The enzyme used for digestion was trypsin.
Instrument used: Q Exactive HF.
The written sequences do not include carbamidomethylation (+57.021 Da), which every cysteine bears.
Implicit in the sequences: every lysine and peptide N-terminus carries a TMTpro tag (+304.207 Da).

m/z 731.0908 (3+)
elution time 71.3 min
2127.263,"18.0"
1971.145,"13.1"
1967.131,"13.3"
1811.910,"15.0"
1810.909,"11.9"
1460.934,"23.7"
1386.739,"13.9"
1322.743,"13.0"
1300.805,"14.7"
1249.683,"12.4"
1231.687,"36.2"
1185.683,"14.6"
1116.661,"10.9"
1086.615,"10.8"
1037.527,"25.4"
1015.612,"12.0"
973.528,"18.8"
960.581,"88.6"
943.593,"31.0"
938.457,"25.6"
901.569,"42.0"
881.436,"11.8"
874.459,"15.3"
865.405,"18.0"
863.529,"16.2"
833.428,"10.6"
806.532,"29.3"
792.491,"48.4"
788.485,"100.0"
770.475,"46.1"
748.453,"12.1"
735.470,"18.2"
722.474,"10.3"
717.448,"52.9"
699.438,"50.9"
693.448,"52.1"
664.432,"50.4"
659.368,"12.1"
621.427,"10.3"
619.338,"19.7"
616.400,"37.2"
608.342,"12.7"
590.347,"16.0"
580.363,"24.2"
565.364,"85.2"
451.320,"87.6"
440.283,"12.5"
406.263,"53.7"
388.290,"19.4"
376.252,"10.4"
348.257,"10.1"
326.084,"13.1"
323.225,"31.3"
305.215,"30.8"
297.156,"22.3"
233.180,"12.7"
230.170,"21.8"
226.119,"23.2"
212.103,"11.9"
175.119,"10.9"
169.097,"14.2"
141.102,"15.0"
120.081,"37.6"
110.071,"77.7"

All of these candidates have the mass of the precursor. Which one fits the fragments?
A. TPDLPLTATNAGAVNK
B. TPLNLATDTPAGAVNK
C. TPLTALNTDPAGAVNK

Answer C: TPLTALNTDPAGAVNK. Matched fragment ions of the b and y series: 7 for A, 11 for B and 15 for C.

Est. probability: 99%
Interpreted peaks: int. PA-CO at 141.102, int. PA at 169.097, int. PAG at 226.119, int. PAGA at 297.156, cleaved tag at 305.215, b1 at 406.263, y1 at 451.320, y2 at 565.364, b3 at 616.400, y3 at 664.432, b4-H2O at 699.438, b4 at 717.448, y4 at 735.470, b5-H2O at 770.475, b5 at 788.485, y5 at 792.491, y6 at 863.529, b6 at 901.569, y7 at 960.581, b7 at 1015.612, b8 at 1116.661, b9 at 1231.687